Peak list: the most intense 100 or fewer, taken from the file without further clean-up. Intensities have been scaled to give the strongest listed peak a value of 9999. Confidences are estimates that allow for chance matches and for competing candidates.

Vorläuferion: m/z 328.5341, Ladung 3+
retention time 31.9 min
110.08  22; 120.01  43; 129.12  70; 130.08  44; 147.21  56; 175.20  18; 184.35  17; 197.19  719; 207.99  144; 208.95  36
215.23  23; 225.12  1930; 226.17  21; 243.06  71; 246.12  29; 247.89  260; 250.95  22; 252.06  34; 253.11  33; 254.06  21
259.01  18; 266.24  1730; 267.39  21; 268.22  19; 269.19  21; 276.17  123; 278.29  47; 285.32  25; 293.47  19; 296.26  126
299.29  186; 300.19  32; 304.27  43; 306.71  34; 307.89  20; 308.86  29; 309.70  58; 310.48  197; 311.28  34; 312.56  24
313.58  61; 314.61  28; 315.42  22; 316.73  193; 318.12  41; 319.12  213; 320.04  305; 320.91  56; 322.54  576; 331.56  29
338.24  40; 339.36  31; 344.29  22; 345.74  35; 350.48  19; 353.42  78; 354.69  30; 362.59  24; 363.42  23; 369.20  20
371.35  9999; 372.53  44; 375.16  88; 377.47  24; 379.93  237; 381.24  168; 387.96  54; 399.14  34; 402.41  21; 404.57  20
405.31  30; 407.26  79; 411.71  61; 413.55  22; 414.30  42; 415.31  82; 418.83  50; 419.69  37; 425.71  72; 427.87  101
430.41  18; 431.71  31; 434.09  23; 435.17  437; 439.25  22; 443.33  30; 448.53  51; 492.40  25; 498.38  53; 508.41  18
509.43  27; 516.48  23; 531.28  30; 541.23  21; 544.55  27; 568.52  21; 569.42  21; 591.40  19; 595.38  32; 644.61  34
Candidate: EIPIRVEK [99%]
Modified residues: none
Formula: C44H78N12O13
Monoisotopic mass: 982.5811 Da
Backbone bonds with an ion: 2 of 7
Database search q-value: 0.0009
Observed mass: 982.580 Da
Assignments: y4²⁺ (266.24), y6²⁺ +PI (371.35), y6³⁺ (247.89), b2-H2O (225.12), b4-H2O (435.17)

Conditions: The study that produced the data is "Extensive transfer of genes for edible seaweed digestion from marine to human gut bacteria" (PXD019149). The sample was taken from Bacteroides thetaiotaomicron. Sample conditions: strain: 3731. Peptides were produced with trypsin as the protease. Tandem mass spectra were obtained on LTQ Orbitrap Classic by means of CID fragmentation. Fragments were measured at unit resolution, so match them within 0.5 m/z.